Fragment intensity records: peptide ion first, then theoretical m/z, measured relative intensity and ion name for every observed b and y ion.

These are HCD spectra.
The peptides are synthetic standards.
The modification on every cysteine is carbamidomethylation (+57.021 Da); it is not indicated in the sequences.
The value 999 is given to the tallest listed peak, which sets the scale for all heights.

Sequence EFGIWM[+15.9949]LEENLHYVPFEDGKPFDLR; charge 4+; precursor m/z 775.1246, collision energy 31
ion at 175.119, 90 "y1"
ion at 277.118, 120 "b2"
ion at 288.203, 999 "y2"
ion at 324.179, 60 "y5++"
ion at 334.140, 240 "b3"
ion at 403.230, 30 "y3"
ion at 416.737, 60 "y7++"
ion at 474.251, 40 "y8++"
ion at 538.772, 40 "y9++"
ion at 573.954, 30 "y14+++"
ion at 612.306, 30 "y10++"
ion at 633.303, 30 "b5"
ion at 647.351, 689 "y5"
ion at 660.833, 350 "y11++"
ion at 692.678, 40 "y17+++"
ion at 710.367, 80 "y12++"
ion at 735.692, 50 "y18+++"
ion at 773.387, 110 "y19+++"
ion at 775.446, 679 "y6"
ion at 791.899, 50 "y13++"
ion at 822.398, 110 "y20+++"
ion at 832.468, 160 "y7"
ion at 860.428, 70 "y14++"
ion at 884.425, 140 "y21+++"
ion at 947.495, 90 "y8"
ion at 973.992, 40 "y16++"
ion at 1038.513, 60 "y17++"
ion at 1076.537, 70 "y9"
ion at 1103.034, 70 "y18++"
ion at 1159.576, 70 "y19++"
ion at 1223.605, 40 "y10"
ion at 1233.094, 30 "y20++"
ion at 1320.658, 330 "y11"
ion at 1419.727, 60 "y12"
ion at 1582.790, 30 "y13"

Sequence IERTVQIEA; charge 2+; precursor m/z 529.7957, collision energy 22
ion at 219.098, 290 "y2"
ion at 243.134, 210 "b2"
ion at 332.182, 150 "y3"
ion at 364.208, 260 "b6++"
ion at 399.235, 30 "b3"
ion at 420.751, 350 "b7++"
ion at 460.240, 50 "y4"
ion at 485.272, 979 "b8++"
ion at 500.283, 20 "b4"
ion at 599.351, 130 "b5"
ion at 727.410, 699 "b6"
ion at 816.457, 40 "y7"
ion at 840.494, 999 "b7"
ion at 945.500, 20 "y8"
ion at 969.536, 60 "b8"

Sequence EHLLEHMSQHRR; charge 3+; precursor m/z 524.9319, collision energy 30
ion at 175.119, 110 "y1"
ion at 267.109, 350 "b2"
ion at 342.188, 20 "y5++"
ion at 380.193, 110 "b3"
ion at 407.709, 20 "y6++"
ion at 476.238, 240 "y7++"
ion at 493.277, 20 "b4"
ion at 540.759, 290 "y8++"
ion at 597.301, 619 "y9++"
ion at 653.844, 999 "y10++"
ion at 699.838, 20 "b11++"

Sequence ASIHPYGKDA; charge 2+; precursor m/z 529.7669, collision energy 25
ion at 159.076, 40 "b2"
ion at 205.082, 280 "y2"
ion at 333.177, 40 "y3"
ion at 390.198, 80 "y4"
ion at 394.190, 400 "y7++"
ion at 409.219, 799 "b4"
ion at 427.730, 160 "b8++"
ion at 450.732, 150 "y8++"
ion at 485.243, 779 "b9++"
ion at 494.248, 430 "y9++"
ion at 506.272, 30 "b5"
ion at 553.262, 60 "y5"
ion at 650.314, 999 "y6"
ion at 669.336, 60 "b6"
ion at 726.357, 80 "b7"
ion at 787.373, 160 "y7"
ion at 854.452, 170 "b8"
ion at 900.457, 20 "y8"
ion at 987.489, 20 "y9"

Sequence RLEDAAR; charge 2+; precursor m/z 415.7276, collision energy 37
ion at 175.119, 999 "y1"
ion at 317.193, 729 "y3"
ion at 399.235, 170 "b3"
ion at 432.220, 120 "y4"
ion at 514.262, 819 "b4"
ion at 561.263, 190 "y5"
ion at 585.299, 370 "b5"
ion at 656.336, 130 "b6"
ion at 674.347, 370 "y6"

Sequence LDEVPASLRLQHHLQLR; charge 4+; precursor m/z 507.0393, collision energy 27
ion at 229.118, 150 "b2"
ion at 333.706, 40 "y5++"
ion at 358.161, 70 "b3"
ion at 402.235, 10 "y6++"
ion at 457.229, 20 "b4"
ion at 491.292, 20 "y12+++"
ion at 523.643, 999 "y13+++"
ion at 529.346, 20 "y4"
ion at 556.665, 120 "y14+++"
ion at 599.680, 90 "y15+++"
ion at 638.022, 180 "y16+++"
ion at 700.915, 40 "y11++"
ion at 736.434, 60 "y12++"
ion at 784.960, 500 "y13++"
ion at 834.494, 20 "y14++"

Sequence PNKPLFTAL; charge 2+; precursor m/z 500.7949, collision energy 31
ion at 132.102, 999 "y1"
ion at 203.139, 729 "y2"
ion at 212.103, 390 "b2"
ion at 304.187, 120 "y3"
ion at 340.198, 509 "b3"
ion at 399.729, 100 "b7++"
ion at 435.248, 230 "b8++"
ion at 550.335, 130 "b5"
ion at 661.392, 220 "y6"
ion at 697.403, 230 "b6"
ion at 789.487, 200 "y7"
ion at 798.451, 200 "b7"
ion at 869.488, 190 "b8"
ion at 903.530, 330 "y8"

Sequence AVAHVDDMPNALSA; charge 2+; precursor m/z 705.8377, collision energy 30
ion at 171.113, 40 "b2"
ion at 177.087, 290 "y2"
ion at 242.150, 40 "b3"
ion at 290.171, 60 "y3"
ion at 379.209, 80 "b4"
ion at 420.189, 30 "b8++"
ion at 468.716, 200 "b9++"
ion at 478.277, 100 "b5"
ion at 525.737, 450 "b10++"
ion at 561.256, 539 "b11++"
ion at 572.304, 80 "y6"
ion at 593.304, 50 "b6"
ion at 617.798, 20 "b12++"
ion at 661.314, 60 "b13++"
ion at 708.331, 240 "b7"
ion at 839.372, 999 "b8"
ion at 1050.467, 190 "b10"
ion at 1121.504, 490 "b11"
ion at 1234.589, 80 "b12"

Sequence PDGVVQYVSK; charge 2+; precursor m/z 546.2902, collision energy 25
ion at 147.113, 130 "y1"
ion at 213.087, 759 "b2"
ion at 234.145, 470 "y2"
ion at 270.108, 360 "b3"
ion at 333.213, 140 "y3"
ion at 362.205, 10 "y6++"
ion at 369.177, 629 "b4"
ion at 440.250, 60 "y8++"
ion at 468.245, 210 "b5"
ion at 496.277, 260 "y4"
ion at 596.304, 130 "b6"
ion at 624.335, 370 "y5"
ion at 723.404, 999 "y6"
ion at 759.367, 110 "b7"
ion at 822.472, 90 "y7"
ion at 858.436, 90 "b8"
ion at 879.493, 769 "y8"
ion at 945.468, 30 "b9"
ion at 994.520, 719 "y9"

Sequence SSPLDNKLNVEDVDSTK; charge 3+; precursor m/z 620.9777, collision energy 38
ion at 147.113, 719 "y1"
ion at 175.071, 450 "b2"
ion at 248.160, 500 "y2"
ion at 335.193, 939 "y3"
ion at 450.219, 809 "y4"
ion at 549.288, 619 "y5"
ion at 624.328, 130 "y11++"
ion at 664.315, 739 "y6"
ion at 706.357, 50 "b13++"
ion at 738.862, 140 "y13++"
ion at 793.357, 999 "y7"
ion at 795.404, 290 "y14++"
ion at 843.931, 30 "y15++"
ion at 892.426, 509 "y8"
ion at 1006.469, 899 "y9"
ion at 1119.553, 599 "y10"
ion at 1247.648, 50 "y11"

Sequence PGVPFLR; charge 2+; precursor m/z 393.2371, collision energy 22
ion at 155.081, 350 "b2"
ion at 175.119, 20 "y1"
ion at 254.150, 350 "b3"
ion at 266.666, 50 "y4++"
ion at 316.200, 20 "y5++"
ion at 435.271, 20 "y3"
ion at 532.324, 999 "y4"
ion at 631.393, 70 "y5"
ion at 688.414, 230 "y6"

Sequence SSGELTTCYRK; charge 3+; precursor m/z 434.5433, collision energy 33
ion at 147.113, 100 "y1"
ion at 175.071, 410 "b2"
ion at 232.093, 20 "b3"
ion at 303.214, 100 "y2"
ion at 313.658, 60 "y4++"
ion at 361.135, 30 "b4"
ion at 364.181, 220 "y5++"
ion at 414.705, 370 "y6++"
ion at 466.277, 230 "y3"
ion at 471.247, 360 "y7++"
ion at 535.769, 90 "y8++"
ion at 564.279, 290 "y9++"
ion at 607.795, 110 "y10++"
ion at 626.308, 519 "y4"
ion at 727.356, 829 "y5"
ion at 828.403, 999 "y6"
ion at 941.487, 290 "y7"
ion at 1070.530, 10 "y8"